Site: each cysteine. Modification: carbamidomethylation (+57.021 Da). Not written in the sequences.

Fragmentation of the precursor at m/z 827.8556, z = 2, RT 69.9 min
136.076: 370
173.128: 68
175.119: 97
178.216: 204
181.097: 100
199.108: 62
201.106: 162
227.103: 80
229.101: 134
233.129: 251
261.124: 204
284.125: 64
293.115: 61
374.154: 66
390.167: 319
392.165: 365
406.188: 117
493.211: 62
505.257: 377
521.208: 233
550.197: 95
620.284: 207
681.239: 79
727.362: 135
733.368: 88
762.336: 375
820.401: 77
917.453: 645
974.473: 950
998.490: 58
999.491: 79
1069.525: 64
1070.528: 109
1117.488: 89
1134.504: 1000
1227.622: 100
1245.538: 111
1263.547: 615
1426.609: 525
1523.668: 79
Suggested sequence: MPYECGPSLDVCAR
Probability correct: 99%
Formula: C68H107N19O23S3; Calculated mass: 1653.6949 Da; Neutral mass: 1653.697 Da; Stretches of unproven order: C12-A13
Identified fragments:
Imm-Y	136.08
y1	175.12
a2	201.11
b2	229.10
int. PY-CO	233.13
int. PY	261.12
int. YE	293.12
b3-H2O	374.15
int. PYE	390.17
b3	392.17
y3	406.19
a4	493.21
y4	505.26
b4	521.21
int. PYEC	550.20
y5	620.28
b5	681.24
y6	733.37
y13 2+	762.34
y7	820.40
y8	917.45
y9	974.47
y10-NH3	1117.49
y10	1134.50
y11-H2O	1245.54
y11	1263.55
y12	1426.61
y13	1523.67

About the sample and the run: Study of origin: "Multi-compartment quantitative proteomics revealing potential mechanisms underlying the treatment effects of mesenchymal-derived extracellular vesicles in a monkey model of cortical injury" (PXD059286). organism=Macaca mulatta. Experimental condition: material: depleted plasma; health: cortical injury of primary motor cortex; time: 14 days after injury (before second infusion). The peptides come from proteins digested with trypsin. The peptide ions were fragmented by HCD; the mass spectrometer was Orbitrap Fusion Lumos.